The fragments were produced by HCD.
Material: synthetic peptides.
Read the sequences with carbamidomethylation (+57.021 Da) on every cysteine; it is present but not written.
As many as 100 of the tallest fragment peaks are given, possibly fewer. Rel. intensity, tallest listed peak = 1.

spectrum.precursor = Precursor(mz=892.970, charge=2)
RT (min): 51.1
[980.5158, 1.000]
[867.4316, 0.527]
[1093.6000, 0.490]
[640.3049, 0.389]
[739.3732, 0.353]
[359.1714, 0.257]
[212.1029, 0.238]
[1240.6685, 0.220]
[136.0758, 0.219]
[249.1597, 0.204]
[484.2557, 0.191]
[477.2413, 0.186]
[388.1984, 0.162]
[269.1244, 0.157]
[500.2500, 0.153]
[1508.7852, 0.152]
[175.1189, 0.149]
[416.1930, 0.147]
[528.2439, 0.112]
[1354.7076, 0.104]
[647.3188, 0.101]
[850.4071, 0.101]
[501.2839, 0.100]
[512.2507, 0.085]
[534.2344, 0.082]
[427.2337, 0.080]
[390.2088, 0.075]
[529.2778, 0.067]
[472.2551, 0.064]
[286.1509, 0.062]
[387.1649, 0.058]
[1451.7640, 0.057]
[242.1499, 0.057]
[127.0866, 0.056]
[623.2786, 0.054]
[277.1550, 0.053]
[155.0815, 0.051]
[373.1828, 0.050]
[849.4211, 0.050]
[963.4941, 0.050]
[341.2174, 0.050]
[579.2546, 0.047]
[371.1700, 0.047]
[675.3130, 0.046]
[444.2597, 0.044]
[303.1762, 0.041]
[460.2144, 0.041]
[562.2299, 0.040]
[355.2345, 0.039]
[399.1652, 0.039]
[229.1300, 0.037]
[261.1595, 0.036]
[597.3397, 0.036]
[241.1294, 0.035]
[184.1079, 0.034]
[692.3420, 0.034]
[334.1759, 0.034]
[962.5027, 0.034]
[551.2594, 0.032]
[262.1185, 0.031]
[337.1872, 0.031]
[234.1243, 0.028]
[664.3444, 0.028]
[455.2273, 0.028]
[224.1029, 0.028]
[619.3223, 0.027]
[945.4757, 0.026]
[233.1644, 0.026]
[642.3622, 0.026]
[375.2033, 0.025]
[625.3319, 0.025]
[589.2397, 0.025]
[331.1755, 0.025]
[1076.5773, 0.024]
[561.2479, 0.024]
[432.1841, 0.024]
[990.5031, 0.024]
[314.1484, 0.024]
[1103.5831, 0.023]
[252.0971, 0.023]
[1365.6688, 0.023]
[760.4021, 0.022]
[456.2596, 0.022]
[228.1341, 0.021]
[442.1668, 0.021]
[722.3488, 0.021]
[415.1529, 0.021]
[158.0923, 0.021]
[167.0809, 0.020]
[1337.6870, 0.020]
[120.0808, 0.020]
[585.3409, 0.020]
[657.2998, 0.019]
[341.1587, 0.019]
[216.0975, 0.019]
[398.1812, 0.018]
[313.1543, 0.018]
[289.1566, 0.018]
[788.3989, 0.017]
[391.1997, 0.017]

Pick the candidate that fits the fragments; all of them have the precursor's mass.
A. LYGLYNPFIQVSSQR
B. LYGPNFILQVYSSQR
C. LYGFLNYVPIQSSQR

It's B: LYGPNFILQVYSSQR. Per candidate, the matched b and y ions number 8 for A, 16 for B and 8 for C.

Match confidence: 99%
Matched peaks: 120.0808 = immonium F; 127.0866 = GP-CO internal; 136.0758 = immonium Y; 155.0815 = GP internal; 158.0923 = y1-NH3; 175.1189 = y1; 184.1079 = PN-CO internal; 212.1029 = PN internal; 216.0975 = SQ internal; 228.1341 = QV internal; 233.1644 = FI-CO internal; 234.1243 = NF-CO internal; 242.1499 = LQ internal; 249.1597 = a2; 261.1595 = FI internal; 262.1185 = NF internal; 269.1244 = GPN internal; 277.1550 = b2; 286.1509 = y2-NH3; 303.1762 = y2; 334.1759 = b3; 341.2174 = LQV internal; 355.2345 = ILQ internal; 359.1714 = PNF internal; 373.1828 = y3-NH3; 375.2033 = NFI internal; 390.2088 = y3; 391.1997 = QVY internal; 416.1930 = GPNF internal; 432.1841 = YGPN internal; 460.2144 = y4-NH3; 472.2551 = PNFI internal; 477.2413 = y4; 528.2439 = b5-NH3; 585.3409 = PNFIL internal; 623.2786 = y5-NH3; 640.3049 = y5; 664.3444 = a6; 675.3130 = b6-NH3; 692.3420 = b6; 722.3488 = y6-NH3; 739.3732 = y6; 788.3989 = b7-NH3; 849.4211 = y7-H2O; 850.4071 = y7-NH3; 867.4316 = y7; 962.5027 = y8-H2O; 963.4941 = y8-NH3; 980.5158 = y8; 1076.5773 = y9-NH3; 1093.6000 = y9; 1240.6685 = y10; 1337.6870 = y11-NH3; 1354.7076 = y11; 1451.7640 = y12; 1508.7852 = y13